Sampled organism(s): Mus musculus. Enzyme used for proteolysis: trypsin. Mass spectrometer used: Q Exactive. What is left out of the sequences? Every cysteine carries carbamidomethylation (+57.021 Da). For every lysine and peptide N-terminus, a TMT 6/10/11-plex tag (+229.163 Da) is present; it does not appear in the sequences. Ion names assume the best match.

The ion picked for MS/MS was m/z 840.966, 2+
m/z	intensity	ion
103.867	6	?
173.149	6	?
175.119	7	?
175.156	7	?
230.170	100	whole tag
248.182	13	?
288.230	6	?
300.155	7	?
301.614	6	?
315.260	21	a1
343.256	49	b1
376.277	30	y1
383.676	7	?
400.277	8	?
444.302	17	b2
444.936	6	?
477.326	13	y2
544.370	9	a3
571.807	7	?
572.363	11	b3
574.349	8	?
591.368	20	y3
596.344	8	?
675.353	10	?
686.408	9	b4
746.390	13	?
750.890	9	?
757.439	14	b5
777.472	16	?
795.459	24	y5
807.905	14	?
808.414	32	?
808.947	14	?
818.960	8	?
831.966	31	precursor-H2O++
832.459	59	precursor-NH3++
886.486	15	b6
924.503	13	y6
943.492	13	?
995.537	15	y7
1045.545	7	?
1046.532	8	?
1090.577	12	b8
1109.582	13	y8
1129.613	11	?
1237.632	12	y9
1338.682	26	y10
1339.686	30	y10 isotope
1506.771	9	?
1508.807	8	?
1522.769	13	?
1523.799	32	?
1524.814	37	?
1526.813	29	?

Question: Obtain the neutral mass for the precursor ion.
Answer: Evaluating 2 × (m/z − 1.00728) gives 1679.917 Da.

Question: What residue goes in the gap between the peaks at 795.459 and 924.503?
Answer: Observed 129.044, residue mass 129.043, matched to glutamate (E).

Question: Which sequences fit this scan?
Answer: ITQNAEGFNTK, 99%

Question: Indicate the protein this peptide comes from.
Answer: Phospholipid-transporting ATPase IB (Atp8a2, P98200), residues 909 to 919.

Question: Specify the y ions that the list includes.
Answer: y1, y2, y3, y5, y6, y7, y8, y9 and y10.